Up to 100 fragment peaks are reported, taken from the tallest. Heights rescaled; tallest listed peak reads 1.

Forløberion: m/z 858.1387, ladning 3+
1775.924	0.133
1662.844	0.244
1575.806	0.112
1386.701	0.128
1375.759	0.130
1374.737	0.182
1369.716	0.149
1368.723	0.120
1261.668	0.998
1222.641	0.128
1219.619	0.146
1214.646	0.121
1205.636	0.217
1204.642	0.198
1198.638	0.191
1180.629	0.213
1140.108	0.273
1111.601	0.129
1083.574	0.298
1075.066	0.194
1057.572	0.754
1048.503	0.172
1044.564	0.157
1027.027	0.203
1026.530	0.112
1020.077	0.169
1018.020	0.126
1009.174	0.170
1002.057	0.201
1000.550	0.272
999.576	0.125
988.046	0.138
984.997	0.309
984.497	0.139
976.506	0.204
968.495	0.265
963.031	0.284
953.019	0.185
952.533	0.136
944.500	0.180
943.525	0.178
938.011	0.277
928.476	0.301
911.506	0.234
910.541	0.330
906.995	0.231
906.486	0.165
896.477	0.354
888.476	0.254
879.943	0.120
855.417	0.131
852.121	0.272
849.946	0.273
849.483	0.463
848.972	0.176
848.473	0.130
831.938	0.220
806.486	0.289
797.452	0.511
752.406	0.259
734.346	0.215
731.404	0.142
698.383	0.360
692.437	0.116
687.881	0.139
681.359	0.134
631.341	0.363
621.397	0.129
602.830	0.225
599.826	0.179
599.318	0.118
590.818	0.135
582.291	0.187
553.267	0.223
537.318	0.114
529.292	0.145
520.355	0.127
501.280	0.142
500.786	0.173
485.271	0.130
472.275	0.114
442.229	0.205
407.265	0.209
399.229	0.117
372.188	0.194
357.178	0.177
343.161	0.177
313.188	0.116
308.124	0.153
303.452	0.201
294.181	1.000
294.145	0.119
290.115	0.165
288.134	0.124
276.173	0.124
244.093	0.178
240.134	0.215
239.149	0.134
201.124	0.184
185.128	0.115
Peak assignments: 294.181 = y2+ +FK, 407.265 = y3+ +I, 520.355 = y4+ +L, 621.397 = y5+ +T, 692.437 = y6+ +A, 806.486 = y7+ +N, 943.525 = y8+ +H, 472.275 = y8++, 1000.550 = y9+ +G, 500.786 = y9++, 1057.572 = y10+ +G, 529.292 = y10++, 1204.642 = y11+ +F, 602.830 = y11++, 1261.668 = y12+ +G, 631.341 = y12++, 1374.737 = y13+ +L, 687.881 = y13++, 731.404 = y14++ +S, 1575.806 = y15+ +N, 1662.844 = y16+ +S, 831.938 = y16++, 1775.924 = y17+ +L, 888.476 = y17++, 938.011 = y18++ +V, 1044.564 = y20++ +NV, 1222.641 = y23++ +QDL, 372.188 = b3+ +KQD, 485.271 = b4+ +L, 599.318 = b5+ +N, 698.383 = b6+ +V, 797.452 = b7+ +V, 399.229 = b7++, 910.541 = b8+ +L, 1111.601 = b10+ +SN, 1198.638 = b11+ +S, 599.826 = b11++, 1368.723 = b13+ +LG, 976.506 = b19++, 1027.027 = b20++ +T, 1083.574 = b21++ +L, 1140.108 = b22++ +I, 239.149 = b2-H2O+, 240.134 = b2-NH3+, 582.291 = b5-NH3+, 681.359 = b6-NH3+, 1180.629 = b11-H2O+, 590.818 = b11-H2O++, 1018.020 = b20-H2O++, 1075.066 = b21-NH3++, 852.121 = parent-H2O+++, 201.124 = int LS, 244.093 = int QD, 313.188 = int NVV, 343.161 = int DLN, 357.178 = int QDL, 442.229 = int DLNV, 1205.636 = y11+ isotope, 1369.716 = b13+ isotope
Matches:
1) KQDLNVVLSNSLGFGGHNATLIFK	near certain, 99%
Modifications: none
Precursor error: +5.2 ppm
Intensity explained: 64%
Backbone bonds with an ion: 21 of 23
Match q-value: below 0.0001
Source protein: 3-oxoacyl-[acyl-carrier-protein] synthase 2 (BATR1942_03300, A0ABM5LV39)
Residues: 386-409
Taxon: Bacillus atrophaeus
Observed mass: 2571.394 Da
Order taken from the database: Q2-D3, F23-K24

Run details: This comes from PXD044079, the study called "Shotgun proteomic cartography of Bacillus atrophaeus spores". The sample material stems from Bacillus atrophaeus ATCC 9372. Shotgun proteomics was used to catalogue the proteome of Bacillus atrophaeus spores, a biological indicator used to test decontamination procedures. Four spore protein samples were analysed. The peptides result from digestion with trypsin. The data come from Q Exactive HF.